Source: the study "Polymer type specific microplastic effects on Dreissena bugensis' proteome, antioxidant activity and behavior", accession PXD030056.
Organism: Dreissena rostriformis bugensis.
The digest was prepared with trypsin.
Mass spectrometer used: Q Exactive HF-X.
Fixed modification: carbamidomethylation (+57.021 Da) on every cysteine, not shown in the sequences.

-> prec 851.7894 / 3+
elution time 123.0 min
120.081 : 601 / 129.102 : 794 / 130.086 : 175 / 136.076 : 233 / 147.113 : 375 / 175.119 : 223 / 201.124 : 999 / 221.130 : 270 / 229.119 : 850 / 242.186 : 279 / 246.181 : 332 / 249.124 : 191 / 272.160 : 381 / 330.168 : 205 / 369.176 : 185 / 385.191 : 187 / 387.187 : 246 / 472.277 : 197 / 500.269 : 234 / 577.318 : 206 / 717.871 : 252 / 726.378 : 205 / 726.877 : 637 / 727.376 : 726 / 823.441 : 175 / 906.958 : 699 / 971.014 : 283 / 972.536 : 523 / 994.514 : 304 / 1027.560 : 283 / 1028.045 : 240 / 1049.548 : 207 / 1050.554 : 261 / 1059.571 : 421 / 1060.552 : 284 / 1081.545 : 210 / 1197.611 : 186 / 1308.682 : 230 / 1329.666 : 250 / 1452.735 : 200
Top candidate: no confident match